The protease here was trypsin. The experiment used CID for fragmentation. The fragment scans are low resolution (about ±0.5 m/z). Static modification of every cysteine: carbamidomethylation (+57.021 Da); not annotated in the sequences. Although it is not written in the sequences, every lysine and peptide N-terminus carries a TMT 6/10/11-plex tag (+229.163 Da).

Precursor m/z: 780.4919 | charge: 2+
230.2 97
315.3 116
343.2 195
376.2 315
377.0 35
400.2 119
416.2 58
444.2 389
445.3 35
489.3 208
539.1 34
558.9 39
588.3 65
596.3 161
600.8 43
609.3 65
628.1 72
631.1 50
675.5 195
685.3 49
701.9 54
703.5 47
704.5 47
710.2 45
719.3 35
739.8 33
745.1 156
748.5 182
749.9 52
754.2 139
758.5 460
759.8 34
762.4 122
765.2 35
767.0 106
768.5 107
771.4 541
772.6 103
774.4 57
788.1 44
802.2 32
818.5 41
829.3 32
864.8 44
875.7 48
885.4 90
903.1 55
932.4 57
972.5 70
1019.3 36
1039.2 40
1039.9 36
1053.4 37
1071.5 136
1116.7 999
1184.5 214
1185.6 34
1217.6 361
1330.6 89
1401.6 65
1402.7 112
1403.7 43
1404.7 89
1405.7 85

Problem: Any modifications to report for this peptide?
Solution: None to report.

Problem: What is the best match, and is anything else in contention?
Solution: LTPSGSISVIK
Confidence: 0.99
Also possible: nothing close

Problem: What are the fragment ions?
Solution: y1 at 376.2; y2 at 489.3; y3 at 588.3; y4 at 675.5; y7 at 932.4; y9 at 1116.7; y9(2+) at 558.9; y10 at 1217.6; y10(2+) at 609.3; b1 at 343.2; b2 at 444.2; b4 at 628.1; b5 at 685.3; b7 at 885.4; b8 at 972.5; b9 at 1071.5; b10 at 1184.5; b6-H2O at 754.2; a1 at 315.3; a2 at 416.2; precursor-H2O(2+) at 771.4; b2 13C at 445.3; b10 13C at 1185.6